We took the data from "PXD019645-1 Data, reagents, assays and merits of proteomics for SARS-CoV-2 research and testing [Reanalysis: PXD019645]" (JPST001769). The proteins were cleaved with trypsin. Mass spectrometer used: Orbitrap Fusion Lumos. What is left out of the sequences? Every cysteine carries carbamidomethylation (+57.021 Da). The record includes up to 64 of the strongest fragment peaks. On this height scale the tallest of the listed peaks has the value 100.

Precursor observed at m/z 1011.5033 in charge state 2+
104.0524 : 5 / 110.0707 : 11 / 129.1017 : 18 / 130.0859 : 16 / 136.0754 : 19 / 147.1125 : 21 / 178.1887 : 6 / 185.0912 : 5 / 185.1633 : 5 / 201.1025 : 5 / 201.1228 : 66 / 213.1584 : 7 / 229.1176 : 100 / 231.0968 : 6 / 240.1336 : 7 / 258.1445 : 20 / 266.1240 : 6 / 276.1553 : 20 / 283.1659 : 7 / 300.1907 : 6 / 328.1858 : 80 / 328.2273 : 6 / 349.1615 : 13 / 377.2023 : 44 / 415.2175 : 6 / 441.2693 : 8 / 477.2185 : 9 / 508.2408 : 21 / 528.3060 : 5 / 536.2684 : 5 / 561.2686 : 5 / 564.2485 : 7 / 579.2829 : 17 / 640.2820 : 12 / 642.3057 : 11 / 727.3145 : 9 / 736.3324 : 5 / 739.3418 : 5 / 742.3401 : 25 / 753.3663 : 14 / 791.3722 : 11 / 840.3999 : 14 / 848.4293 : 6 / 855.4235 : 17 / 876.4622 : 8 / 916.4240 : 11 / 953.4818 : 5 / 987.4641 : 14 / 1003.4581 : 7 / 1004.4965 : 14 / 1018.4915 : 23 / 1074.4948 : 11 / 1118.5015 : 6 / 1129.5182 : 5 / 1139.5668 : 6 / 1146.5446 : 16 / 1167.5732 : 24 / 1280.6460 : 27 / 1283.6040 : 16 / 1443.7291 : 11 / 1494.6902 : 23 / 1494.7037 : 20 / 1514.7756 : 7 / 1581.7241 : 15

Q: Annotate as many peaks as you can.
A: 147.1125 y1 | 276.1553 y2 | 377.2023 y3 | 508.2408 y4 | 579.2829 y5 | 742.3401 y6 | 855.4235 y7 | 1018.4915 y8 | 1146.5446 y9 | 1283.6040 y10 | 642.3057 y10^2+ | 1494.7037 y12 | 1581.7241 y13 | 791.3722 y13^2+ | 229.1176 b2 | 328.1858 b3 | 441.2693 b4 | 528.3060 b5 | 876.4622 b8 | 1167.5732 b10 | 1280.6460 b11 | 1443.7291 b12 | 1514.7756 b13 | 129.1017 y1-H2O | 130.0859 y1-NH3 | 258.1445 y2-H2O | 561.2686 y5-H2O | 1129.5182 y9-NH3 | 739.3418 y12-NH3^2+ | 201.1228 a2 | 300.1907 a3 | 185.0912 SP internal | 185.1633 LV-CO internal | 213.1584 LV internal | 231.0968 TE internal | 266.1240 HQ internal | 349.1615 PNH internal | 477.2185 PNHQ internal | 640.2820 PNHQY internal | 753.3663 PNHQYL internal | 104.0524 immonium M | 110.0707 immonium H | 136.0754 immonium Y

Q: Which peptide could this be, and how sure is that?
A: DLVLSPNHQYLYAMTEK
Match confidence: confident, 99%

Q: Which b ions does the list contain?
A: b2, b3, b4, b5, b8, b10, b11, b12 and b13.

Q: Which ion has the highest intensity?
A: At m/z 229.1176 the ion is b2, which denotes the first 2 residues (DL), charge 1+.

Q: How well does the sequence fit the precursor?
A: Error in ppm: -0.4 (calculated m/z 1011.5037).